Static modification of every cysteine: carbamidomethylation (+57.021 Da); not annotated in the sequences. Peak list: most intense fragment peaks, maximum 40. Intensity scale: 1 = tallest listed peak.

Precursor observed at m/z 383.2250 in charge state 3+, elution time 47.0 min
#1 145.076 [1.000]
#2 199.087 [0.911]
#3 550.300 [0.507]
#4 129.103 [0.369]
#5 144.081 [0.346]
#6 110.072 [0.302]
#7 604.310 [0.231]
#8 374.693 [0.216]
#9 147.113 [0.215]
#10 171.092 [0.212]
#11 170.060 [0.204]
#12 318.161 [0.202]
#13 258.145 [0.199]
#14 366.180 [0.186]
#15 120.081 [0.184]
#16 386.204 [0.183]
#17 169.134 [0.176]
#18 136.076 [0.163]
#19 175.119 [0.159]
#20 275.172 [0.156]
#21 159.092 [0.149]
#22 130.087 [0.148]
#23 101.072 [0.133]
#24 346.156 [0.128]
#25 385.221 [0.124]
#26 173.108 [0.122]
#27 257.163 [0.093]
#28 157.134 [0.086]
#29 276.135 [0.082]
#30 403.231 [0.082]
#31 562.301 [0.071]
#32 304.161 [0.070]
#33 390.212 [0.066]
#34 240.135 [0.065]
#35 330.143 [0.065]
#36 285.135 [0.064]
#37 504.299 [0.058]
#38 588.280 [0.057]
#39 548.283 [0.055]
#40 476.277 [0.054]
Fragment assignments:
Imm-Q: 101.072
b2-18(2+): 120.081
y1-18: 129.103
y1-17: 130.087
y1: 147.113
b2-17: 240.135
b2: 257.163
y2-17: 258.145
y2: 275.172
y5(2+): 304.161
y3-18: 385.221
y3-17: 386.204
y3: 403.231
y4: 550.300
Potential peptides:
- KQGLIGFQQK picked at isotope +1	90%
PTMs: none
Calculated monoisotopic mass: 1145.6557 Da
Intensity explained: 32%
Measured neutral mass: 1146.653 Da (M+1 peak)
Order not fixed by the main ion series: K1-Q2, G3-I5

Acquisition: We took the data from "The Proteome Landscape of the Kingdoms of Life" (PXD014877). Experimental condition: organism: Gallus gallus; fraction: high-pH fraction 7. Digestion was done with trypsin. Instrument: Q Exactive; fragmentation: HCD.